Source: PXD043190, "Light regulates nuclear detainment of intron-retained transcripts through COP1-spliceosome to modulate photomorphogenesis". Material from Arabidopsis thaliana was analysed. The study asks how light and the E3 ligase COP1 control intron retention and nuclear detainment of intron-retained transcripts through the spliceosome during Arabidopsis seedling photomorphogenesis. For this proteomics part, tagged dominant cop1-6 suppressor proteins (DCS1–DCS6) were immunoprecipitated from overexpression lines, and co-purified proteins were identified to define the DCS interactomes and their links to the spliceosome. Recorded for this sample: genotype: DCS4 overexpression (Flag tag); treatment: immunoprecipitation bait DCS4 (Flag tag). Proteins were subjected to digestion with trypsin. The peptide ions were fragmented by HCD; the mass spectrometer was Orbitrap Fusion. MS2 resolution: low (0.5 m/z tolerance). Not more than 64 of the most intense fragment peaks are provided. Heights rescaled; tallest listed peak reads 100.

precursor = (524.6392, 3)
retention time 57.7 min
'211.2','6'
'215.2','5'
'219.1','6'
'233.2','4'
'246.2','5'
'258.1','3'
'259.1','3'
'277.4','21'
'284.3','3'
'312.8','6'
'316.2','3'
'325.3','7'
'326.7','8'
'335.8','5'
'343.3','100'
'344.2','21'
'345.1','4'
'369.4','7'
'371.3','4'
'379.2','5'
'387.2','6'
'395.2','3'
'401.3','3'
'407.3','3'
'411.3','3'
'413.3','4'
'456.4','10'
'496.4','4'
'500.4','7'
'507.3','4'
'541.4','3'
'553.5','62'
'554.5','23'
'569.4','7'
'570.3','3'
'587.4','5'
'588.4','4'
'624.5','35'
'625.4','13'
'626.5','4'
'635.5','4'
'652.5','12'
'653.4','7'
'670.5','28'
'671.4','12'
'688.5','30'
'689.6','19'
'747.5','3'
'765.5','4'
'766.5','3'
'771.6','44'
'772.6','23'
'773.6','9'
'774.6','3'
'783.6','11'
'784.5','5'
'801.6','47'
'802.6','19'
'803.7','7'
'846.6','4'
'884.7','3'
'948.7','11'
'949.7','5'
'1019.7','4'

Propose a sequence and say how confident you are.
KEELSTLFAPIPVK, 0.99

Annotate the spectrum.
- 246.2: y2
- 343.3: y3
- 456.4: y4
- 553.5: y5
- 277.4: y5 2+
- 624.5: y6
- 771.6: y7
- 884.7: y8
- 258.1: b2
- 387.2: b3
- 500.4: b4
- 587.4: b5
- 688.5: b6
- 801.6: b7
- 401.3: b7 2+
- 948.7: b8
- 1019.7: b9
- 325.3: y3-H2O
- 569.4: b5-H2O
- 670.5: b6-H2O
- 783.6: b7-H2O
- 554.5: y5 M+1
- 570.3: b5-H2O M+1
- 625.4: y6 M+1
- 772.6: y7 M+1
- 784.5: b7-H2O M+1
- 802.6: b7 M+1
- 949.7: b8 M+1

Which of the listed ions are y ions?
y2, y3, y4, y5, y6, y7 and y8.

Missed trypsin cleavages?
1 skipped, after K1.

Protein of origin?
Nucleic acid-binding, OB-fold-like protein (At2g40660, Q93VB0), residues 135 to 148 (other genes whose proteins hold it: 4).

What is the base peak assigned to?
The ion observed at m/z 343.3 is y3. It represents the last 3 residues (PVK), charge 1+.